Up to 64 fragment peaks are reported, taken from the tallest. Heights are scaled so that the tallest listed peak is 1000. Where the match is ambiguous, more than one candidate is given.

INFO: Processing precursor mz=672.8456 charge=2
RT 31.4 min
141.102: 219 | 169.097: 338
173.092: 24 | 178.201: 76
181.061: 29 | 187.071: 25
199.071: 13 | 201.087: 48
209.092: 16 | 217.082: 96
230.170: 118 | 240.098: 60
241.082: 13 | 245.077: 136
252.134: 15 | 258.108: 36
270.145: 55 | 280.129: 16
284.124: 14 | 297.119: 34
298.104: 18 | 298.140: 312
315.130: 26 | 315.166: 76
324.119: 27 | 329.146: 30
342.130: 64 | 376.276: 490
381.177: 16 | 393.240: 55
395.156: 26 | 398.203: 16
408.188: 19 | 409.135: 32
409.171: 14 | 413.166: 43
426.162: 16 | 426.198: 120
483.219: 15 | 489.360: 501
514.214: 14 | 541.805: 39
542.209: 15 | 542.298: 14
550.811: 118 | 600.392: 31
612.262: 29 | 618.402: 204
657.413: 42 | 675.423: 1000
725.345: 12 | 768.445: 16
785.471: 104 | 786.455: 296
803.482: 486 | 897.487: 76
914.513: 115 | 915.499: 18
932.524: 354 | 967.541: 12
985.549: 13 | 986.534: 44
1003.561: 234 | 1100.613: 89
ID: DEPAEQGELK(tmt) [99%]
Matched intensity: 92%; Backbone bonds with an ion: 8 of 9; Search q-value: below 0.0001; Species: Mus musculus; Neutral mass: 1343.677 Da; Order not shown by the fragments: D1-E2
Explained peaks: {"y1": 376.276, "y2": 489.360, "y3": 618.402, "y4": 675.423, "y5": 803.482, "y6": 932.524, "y7": 1003.561, "y8": 1100.613, "y8 2+": 550.811, "b2": 245.077, "b3": 342.130, "b4": 413.166, "b5": 542.209, "y3-H2O": 600.392, "y4-H2O": 657.413, "y5-H2O": 785.471, "y5-NH3": 786.455, "y5-H2O 2+": 393.240, "y6-H2O": 914.513, "y6-NH3": 915.499, "y7-H2O": 985.549, "y7-NH3": 986.534, "y8-H2O 2+": 541.805, "y8-NH3 2+": 542.298, "b3-H2O": 324.119, "b4-H2O": 395.156, "a2": 217.082, "a5": 514.214, "internal PA-CO": 141.102, "internal PA": 169.097, "internal AE-CO": 173.092, "internal GE": 187.071, "internal AE": 201.087, "internal EQ-H2O": 240.098, "internal EQ": 258.108, "internal EPA-H2O": 280.129, "internal EQG-H2O": 297.119, "internal EPA": 298.140, "internal EQG": 315.130, "internal AEQ": 329.146, "internal PAEQ": 426.198, "internal PAEQG": 483.219, "internal PAEQGE": 612.262, "cleaved tag": 230.170}

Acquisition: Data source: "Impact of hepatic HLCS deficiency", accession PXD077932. The sample analysed here came from Mus musculus. Sample conditions: run type: fraction series; material: liver; genotype: Hlcs floxed; time: 24 h fasted; tmt mix: eGFP-injected control and iCre-injected Hlcs liver knockout; fraction: 23. Proteolytic enzyme: trypsin. Acquisition: HCD on Orbitrap Fusion Lumos.